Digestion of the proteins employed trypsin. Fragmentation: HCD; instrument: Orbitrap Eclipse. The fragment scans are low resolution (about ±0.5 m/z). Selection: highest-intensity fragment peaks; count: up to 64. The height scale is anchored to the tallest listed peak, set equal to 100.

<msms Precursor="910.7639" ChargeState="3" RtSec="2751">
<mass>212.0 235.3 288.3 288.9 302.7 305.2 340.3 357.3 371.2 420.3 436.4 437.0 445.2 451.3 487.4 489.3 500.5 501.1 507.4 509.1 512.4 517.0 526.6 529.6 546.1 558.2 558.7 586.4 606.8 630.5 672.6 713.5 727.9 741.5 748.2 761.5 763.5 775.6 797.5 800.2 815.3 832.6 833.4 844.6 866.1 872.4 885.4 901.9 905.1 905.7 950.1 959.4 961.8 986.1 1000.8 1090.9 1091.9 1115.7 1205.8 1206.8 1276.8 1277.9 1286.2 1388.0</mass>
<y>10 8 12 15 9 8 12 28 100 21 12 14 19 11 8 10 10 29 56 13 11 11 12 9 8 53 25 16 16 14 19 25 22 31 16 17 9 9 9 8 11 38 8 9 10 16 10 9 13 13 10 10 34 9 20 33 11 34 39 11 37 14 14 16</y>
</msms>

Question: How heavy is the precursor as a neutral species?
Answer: 2729.270 Da; that is (m/z − 1.00728) times 3.

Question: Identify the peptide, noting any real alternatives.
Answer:
1) (+304.21)-DSPHMQDPNQADEEAMTQIIR	firm

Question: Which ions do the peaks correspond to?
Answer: y2 288.3 | y4 529.6 | y5 630.5 | y6 761.5 | y7 832.6 | y8 961.8 | y9 1090.9 | y9 2+ 546.1 | y10 1205.8 | y11 1276.8 | y15 2+ 866.1 | b1 420.3 | b2 507.4 | b4 741.5 | b4 2+ 371.2 | b5 872.4 | b5 2+ 437.0 | b6 1000.8 | b6 2+ 501.1 | b7 1115.7 | b7 2+ 558.2 | b10 2+ 727.9 | b11 2+ 763.5 | b14 2+ 950.1 | y4-NH3 512.4 | a5 844.6 | precursor-H2O 3+ 905.1 | y9 isotope 1091.9 | y10 isotope 1206.8 | y11 isotope 1277.9